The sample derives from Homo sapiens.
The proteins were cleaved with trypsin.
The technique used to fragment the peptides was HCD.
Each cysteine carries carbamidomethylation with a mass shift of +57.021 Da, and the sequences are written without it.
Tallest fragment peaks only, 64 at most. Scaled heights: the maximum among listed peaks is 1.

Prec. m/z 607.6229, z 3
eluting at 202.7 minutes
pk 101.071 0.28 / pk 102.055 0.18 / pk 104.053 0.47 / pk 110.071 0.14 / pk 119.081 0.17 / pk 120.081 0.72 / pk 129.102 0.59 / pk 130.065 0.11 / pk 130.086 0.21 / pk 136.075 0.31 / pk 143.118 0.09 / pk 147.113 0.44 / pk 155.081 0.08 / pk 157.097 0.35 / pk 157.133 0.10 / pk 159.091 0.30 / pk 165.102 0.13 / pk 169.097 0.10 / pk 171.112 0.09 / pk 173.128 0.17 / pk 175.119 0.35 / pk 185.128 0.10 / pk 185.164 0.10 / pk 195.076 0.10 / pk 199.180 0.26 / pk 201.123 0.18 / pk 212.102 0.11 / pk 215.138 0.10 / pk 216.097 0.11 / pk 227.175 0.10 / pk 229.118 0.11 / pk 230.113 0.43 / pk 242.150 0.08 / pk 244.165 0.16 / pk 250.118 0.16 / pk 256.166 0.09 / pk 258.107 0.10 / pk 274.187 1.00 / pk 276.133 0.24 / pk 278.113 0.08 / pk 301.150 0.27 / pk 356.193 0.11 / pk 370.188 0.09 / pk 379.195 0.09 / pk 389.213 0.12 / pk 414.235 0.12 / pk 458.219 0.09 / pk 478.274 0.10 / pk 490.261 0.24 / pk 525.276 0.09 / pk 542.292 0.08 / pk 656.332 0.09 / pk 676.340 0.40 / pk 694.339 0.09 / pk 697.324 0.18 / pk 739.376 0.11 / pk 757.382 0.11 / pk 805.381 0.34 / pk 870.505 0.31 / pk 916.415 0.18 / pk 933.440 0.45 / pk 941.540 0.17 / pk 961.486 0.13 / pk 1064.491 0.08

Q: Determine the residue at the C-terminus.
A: Arginine, i.e. R.

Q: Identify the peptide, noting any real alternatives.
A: TQALQNTMQEWTDVR
How sure: very strong
Lower-ranked matches: none in contention

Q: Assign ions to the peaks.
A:
101.071 imm. Q
102.055 imm. E
104.053 imm. M
157.133 int(AL-CO)
159.091 imm. W
175.119 y1
185.128 int(AL)
212.102 b2-H2O
216.097 int(NT)
230.113 b2
242.150 int(LQ)
258.107 int(QE)
274.187 y2
301.150 b3
356.193 int(LQN)
389.213 y3
414.235 b4
458.219 y7-H2O++
490.261 y4
542.292 b5
656.332 b6
676.340 y5
739.376 b7-H2O
757.382 b7
805.381 y6
916.415 y7-NH3
933.440 y7
1064.491 y8

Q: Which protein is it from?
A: GRB2-associated-binding protein 2 (GAB2, Q9UQC2), residues 651 to 665.

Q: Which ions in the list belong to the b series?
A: b2, b3, b4, b5, b6 and b7.